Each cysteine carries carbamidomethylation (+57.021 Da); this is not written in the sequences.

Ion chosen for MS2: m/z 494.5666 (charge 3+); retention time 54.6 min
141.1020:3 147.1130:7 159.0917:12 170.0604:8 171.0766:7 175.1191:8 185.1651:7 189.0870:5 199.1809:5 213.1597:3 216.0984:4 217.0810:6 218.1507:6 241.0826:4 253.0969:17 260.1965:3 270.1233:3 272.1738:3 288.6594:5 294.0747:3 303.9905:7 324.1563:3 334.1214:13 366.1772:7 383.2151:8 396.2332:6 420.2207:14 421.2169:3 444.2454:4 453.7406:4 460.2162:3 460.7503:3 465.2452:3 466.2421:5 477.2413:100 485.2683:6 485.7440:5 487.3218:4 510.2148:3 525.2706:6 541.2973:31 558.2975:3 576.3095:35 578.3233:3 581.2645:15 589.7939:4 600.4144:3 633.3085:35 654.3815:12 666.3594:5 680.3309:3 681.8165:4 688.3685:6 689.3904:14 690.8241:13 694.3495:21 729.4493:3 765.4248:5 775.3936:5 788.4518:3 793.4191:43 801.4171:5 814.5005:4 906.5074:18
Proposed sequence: TDSEEEIREAFR
Certainty: 90%
Modified residues: none; Molecular formula: C61H96N18O25; Theoretical neutral mass: 1480.6794 Da; Mass error: -1.0 ppm; Bonds covered: 7 of 11; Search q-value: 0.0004; Specificity: one end was not made by the enzyme
Identified fragments: 175.1191 [y1] | 189.0870 [a2] | 217.0810 [b2] | 396.2332 [y6^2] | 460.7503 [y7^2] | 525.2706 [y8^2] | 589.7939 [y9^2] | 633.3085 [y10^2] | 681.8165 [y11-H2O^2] | 690.8241 [y11^2]

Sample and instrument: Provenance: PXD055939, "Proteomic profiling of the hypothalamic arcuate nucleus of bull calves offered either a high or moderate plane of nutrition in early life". Material from Bos taurus was analysed. The sample: material: hypothalamic arcuate nucleus. The peptides come from proteins digested with trypsin. Recorded with HCD fragmentation (instrument: Q Exactive HF).